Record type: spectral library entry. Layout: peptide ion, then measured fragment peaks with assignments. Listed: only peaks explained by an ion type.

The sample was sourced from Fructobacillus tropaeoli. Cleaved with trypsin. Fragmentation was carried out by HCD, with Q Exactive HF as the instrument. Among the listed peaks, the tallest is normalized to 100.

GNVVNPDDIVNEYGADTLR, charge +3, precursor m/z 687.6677
[70.0657:19.6] <P immonium>
[72.0814:100.0] <V immonium>
[74.0605:5.7] <T immonium>
[84.0448:7.6] <E-H2O immonium>
[86.0969:54.2] <L/I immonium>
[87.0557:15.3] <N immonium>
[88.0397:4.9] <D immonium>
[102.0553:13.9] <E immonium>
[136.0756:62.3] <Y immonium>
[144.0767:3.6] <a2>
[155.0449:7.6] <b2-NH3>
[172.0715:69.0] <b2>
[175.1189:14.1] <y1>
[187.1441:9.8] <internal-TL-CO>
[197.1281:3.2] <internal-TL-H2O>
[213.0868:5.3] <internal-PD>
[213.1590:3.4] <internal-IV>
[214.1179:9.6] <internal-NV>
[215.1390:3.5] <internal-TL>
[216.0976:7.4] <internal-NE-CO>
[226.0816:5.5] <internal-NE-H2O>
[243.1451:15.0] <a3>
[244.0928:13.8] <internal-NE>
[271.1397:57.1] <b3>
[271.1729:4.3] <y2-NH3>
[288.2014:3.6] <y2>
[313.1852:4.3] <internal-NVV>
[328.1137:22.6] <internal-PDD>
[342.2118:4.1] <a4>
[370.2082:9.3] <b4>
[389.2512:21.6] <y3>
[441.1984:10.8] <internal-PDDI>
[467.2238:5.3] <b5-NH3>
[484.2507:6.1] <b5>
[504.2792:8.7] <y4>
[540.2679:4.4] <internal-PDDIV>
[575.3138:9.4] <y5>
[632.3355:48.6] <y6>
[654.3102:5.1] <internal-PDDIVN>
[795.3953:10.0] <y7>
Posterior probability: 99%

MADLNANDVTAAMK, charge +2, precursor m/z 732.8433
[72.0812:15.0] <V immonium>
[84.0811:7.8] <K-NH3 immonium>
[86.0969:55.6] <L/I immonium>
[87.0555:7.1] <N immonium>
[88.0396:6.0] <D immonium>
[104.0531:76.3] <M immonium>
[129.1021:17.0] <y1-H2O>
[130.0865:9.4] <y1-NH3>
[143.0829:3.8] <internal-AA>
[147.1126:20.6] <y1>
[158.0925:4.3] <internal-NA-CO>
[175.0901:48.7] <a2>
[186.0862:7.3] <internal-NA>
[201.1230:24.3] <internal-VT>
[203.0845:42.2] <b2>
[228.1348:8.9] <internal-LN>
[229.1189:9.5] <internal-DL>
[278.1533:12.8] <y2>
[318.1112:100.0] <b3>
[343.1599:5.8] <internal-DLN>
[349.1895:10.7] <y3>
[403.2017:10.6] <y4-NH3>
[414.2007:5.3] <internal-ADLN>
[420.2287:13.0] <y4>
[521.2731:16.5] <y5>
[620.3423:9.8] <y6>
[849.4201:4.4] <y8>
Posterior probability: 99%

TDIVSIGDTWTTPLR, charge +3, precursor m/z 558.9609
[70.0657:8.9] <P immonium>
[72.0814:19.8] <V immonium>
[74.0606:19.8] <a1>
[86.0969:100.0] <L/I immonium>
[88.0396:2.0] <D immonium>
[159.0915:35.3] <W immonium>
[173.1282:23.4] <internal-SI-CO>
[175.1194:8.1] <y1>
[183.1125:4.7] <internal-SI-H2O>
[185.1649:5.2] <internal-IV-CO>
[187.1069:2.4] <internal-VS>
[189.0869:4.1] <a2>
[201.1234:34.5] <internal-SI>
[213.1595:4.2] <internal-IV>
[217.0815:13.6] <b2>
[274.1011:2.3] <internal-GDT>
[330.1653:11.4] <b3>
[368.2279:5.3] <y3-NH3>
[385.2545:13.0] <y3>
[486.3036:10.4] <y4>
[587.3502:22.2] <y5>
[773.4244:2.4] <y6>
Posterior probability: 99%

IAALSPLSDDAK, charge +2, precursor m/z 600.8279
[60.0451:1.7] <S immonium>
[70.0657:11.3] <P immonium>
[84.0813:2.9] <K-NH3 immonium>
[86.0969:100.0] <L/I immonium>
[115.0869:1.9] <internal-AA-CO>
[129.1022:4.4] <y1-H2O>
[130.0866:1.5] <y1-NH3>
[143.0817:2.2] <internal-AA>
[147.1127:3.3] <y1>
[157.1334:33.2] <a2>
[183.1487:1.6] <internal-PL-CO>
[185.1283:51.8] <b2>
[200.1391:1.5] <y2-H2O>
[201.1234:3.5] <y2-NH3>
[211.1438:5.3] <internal-PL>
[218.1493:5.8] <y2>
[254.1497:3.0] <internal-ALS-H2O>
[256.1652:33.3] <b3>
[272.1596:5.1] <internal-ALS>
[280.1661:1.6] <internal-LSP-H2O>
[298.1751:3.8] <internal-LSP>
[333.1769:3.4] <y3>
[341.2567:2.5] <a4>
[343.1998:4.2] <internal-AALS>
[369.2480:1.4] <b4>
[413.2014:1.9] <internal-PLSD>
[448.2048:1.8] <y4>
[528.2271:3.1] <internal-PLSDD>
[535.2344:6.2] <y5>
[648.3192:2.1] <y6>
[745.3716:9.5] <y7>
[832.4049:4.1] <y8>
Posterior probability: 99%

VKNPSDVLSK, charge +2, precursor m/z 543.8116
[70.0656:10.2] <P immonium>
[72.0813:36.5] <V immonium>
[84.0812:28.6] <K-NH3 immonium>
[86.0968:16.0] <L/I immonium>
[88.0395:3.4] <D immonium>
[101.1071:2.1] <K immonium>
[129.1022:100.0] <y1-H2O>
[130.0862:11.9] <y1-NH3>
[147.1127:18.1] <y1>
[228.1704:13.8] <b2>
[234.1444:10.7] <y2>
[300.1177:2.4] <internal-PSD>
[342.2127:9.5] <b3>
[347.2260:2.9] <y3>
[399.1875:3.3] <internal-PSDV>
[414.1605:2.0] <internal-NPSD>
[446.2942:2.4] <y4>
[512.2708:2.9] <internal-PSDVL>
[745.4122:8.1] <y7>
[859.4472:2.5] <y8>
Posterior probability: 99%